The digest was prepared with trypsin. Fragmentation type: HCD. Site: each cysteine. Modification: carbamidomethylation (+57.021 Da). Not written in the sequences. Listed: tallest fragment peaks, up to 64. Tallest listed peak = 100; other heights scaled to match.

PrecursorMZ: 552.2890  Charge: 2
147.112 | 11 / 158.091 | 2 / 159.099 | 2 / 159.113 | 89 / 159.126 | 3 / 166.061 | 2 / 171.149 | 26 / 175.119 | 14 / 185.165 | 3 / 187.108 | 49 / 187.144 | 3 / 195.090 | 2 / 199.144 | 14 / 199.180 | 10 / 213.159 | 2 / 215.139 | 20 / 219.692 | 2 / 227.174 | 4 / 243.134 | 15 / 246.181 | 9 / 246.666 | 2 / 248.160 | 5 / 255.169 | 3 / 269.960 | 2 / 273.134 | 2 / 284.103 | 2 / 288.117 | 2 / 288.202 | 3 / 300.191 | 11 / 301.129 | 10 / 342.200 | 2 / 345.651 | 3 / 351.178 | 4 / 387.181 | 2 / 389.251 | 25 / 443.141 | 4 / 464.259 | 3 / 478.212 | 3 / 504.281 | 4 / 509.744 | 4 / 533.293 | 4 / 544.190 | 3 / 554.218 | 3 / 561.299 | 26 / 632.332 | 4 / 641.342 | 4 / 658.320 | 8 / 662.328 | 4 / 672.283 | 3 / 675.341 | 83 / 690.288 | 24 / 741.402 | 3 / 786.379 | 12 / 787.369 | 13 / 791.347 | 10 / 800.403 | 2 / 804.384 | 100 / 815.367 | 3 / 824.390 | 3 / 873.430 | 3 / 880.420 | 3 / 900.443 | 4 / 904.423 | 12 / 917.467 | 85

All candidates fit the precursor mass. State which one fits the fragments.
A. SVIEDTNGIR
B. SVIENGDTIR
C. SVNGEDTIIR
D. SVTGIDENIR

Answer: B (SVIENGDTIR). Per candidate, the matched b and y ions number 7 for A, 10 for B, 4 for C and 4 for D.

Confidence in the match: 0.99
Ions assigned: y1-17 at 158.09 | a2 at 159.11 | y1 at 175.12 | internal-VI-28 at 185.17 | b2 at 187.11 | internal-TI-28 at 187.14 | internal-VI at 213.16 | internal-TI at 215.14 | internal-IE at 243.13 | y2 at 288.20 | b3 at 300.19 | internal-VIE at 342.20 | y3 at 389.25 | y4 at 504.28 | y5 at 561.30 | y6-17 at 658.32 | y6 at 675.34 | y7-18 at 786.38 | y7 at 804.38 | y8-17 at 900.44 | y8 at 917.47